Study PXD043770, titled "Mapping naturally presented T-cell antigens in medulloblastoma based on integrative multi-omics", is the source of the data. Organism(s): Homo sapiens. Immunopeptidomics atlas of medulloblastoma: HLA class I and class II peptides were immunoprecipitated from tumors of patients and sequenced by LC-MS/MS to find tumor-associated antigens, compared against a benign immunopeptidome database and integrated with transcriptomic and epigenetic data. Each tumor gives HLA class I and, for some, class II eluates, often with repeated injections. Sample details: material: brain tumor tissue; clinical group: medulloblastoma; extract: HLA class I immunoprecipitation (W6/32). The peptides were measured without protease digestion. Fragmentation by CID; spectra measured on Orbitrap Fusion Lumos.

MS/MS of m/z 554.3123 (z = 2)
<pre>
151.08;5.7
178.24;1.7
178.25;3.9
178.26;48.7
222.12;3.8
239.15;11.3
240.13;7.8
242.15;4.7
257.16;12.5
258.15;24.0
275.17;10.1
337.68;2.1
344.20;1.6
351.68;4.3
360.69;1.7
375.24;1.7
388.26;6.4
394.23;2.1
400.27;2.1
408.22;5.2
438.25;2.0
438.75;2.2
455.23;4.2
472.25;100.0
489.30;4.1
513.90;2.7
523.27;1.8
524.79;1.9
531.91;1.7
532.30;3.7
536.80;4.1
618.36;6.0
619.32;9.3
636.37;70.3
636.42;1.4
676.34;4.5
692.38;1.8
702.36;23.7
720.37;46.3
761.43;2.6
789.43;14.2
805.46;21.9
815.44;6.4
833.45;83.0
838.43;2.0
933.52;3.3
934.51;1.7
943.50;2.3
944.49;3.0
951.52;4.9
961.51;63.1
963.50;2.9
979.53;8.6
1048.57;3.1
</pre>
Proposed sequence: RLSDFTIQK
Estimated confidence: 99%
Also possible: n/a
Theoretical neutral mass: 1106.6084 Da
Precursor error: +1.5 ppm
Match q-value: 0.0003
Taxon: Homo sapiens
Precursor neutral mass: 1106.610 Da
Stretches of unproven order: S3-D4
Fragment annotation: 472.25 (b4) | 833.45 (b7) | 636.37 (y5) | 961.51 (b8) | 720.37 (b6) | 258.15 (y2-NH3) | 702.36 (b6-H2O) | 805.46 (a7) | 257.16 (y2-H2O) | 275.17 (y2) | 619.32 (b5) | 815.44 (b7-H2O) | 388.26 (y3) | 618.36 (y5-H2O) | 408.22 (b7-H2O++) | 951.52 (y8) | 242.15 (internal IQ) | 351.68 (b6-H2O++) | 455.23 (b4-NH3) | 489.30 (y4) | 933.52 (a8) | 944.49 (b8-NH3) | 943.50 (b8-H2O) | 838.43 (y7) | 692.38 (a6) | 360.69 (b6++)